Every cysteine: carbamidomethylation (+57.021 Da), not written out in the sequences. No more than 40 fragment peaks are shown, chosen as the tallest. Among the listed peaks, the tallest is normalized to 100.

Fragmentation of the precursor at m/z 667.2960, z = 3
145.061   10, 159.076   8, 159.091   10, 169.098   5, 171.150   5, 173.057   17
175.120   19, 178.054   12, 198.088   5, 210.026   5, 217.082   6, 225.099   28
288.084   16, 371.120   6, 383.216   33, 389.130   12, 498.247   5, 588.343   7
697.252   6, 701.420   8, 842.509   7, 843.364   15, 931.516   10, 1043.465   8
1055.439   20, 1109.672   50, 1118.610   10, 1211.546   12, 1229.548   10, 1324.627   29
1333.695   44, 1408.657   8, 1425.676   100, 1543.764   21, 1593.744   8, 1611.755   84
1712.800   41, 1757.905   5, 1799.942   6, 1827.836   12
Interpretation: DGDTWTLRPDSEEDHAR [near certain, 99%]
Mods: none | Matched intensity: 64% | Protein: Phthiocerol/phenolphthiocerol synthesis polyketide synthase type I PpsE (ppsE3, A0ABY3ZBR3) | Order taken from the database: D1-G2, P9-D10, S11-E13, H15-A16
Peak assignments: 175.120 y(1), 383.216 y(3), 498.247 y(4), 843.364 y(7), 1055.439 y(9), 1211.546 y(10), 1324.627 y(11), 1425.676 y(12), 1611.755 y(13), 1712.800 y(14), 1827.836 y(15), 173.057 b(2), 288.084 b(3), 389.130 b(4), 1408.657 y(12)-NH3, 1593.744 y(13)-H2O, 371.120 b(4)-H2O, 145.061 a(2), 217.082 int DT, 159.091 imm. W

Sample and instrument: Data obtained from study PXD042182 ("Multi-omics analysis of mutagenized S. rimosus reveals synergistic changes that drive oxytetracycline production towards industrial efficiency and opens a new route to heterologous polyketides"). The origin of the sample is Streptomyces rimosus subsp. rimosus. The sample: material: cells. The proteins had been digested by trypsin. What were the spectra measured on? Q Exactive HF. The software merged each recognised isotope cluster into one peak at charge 1.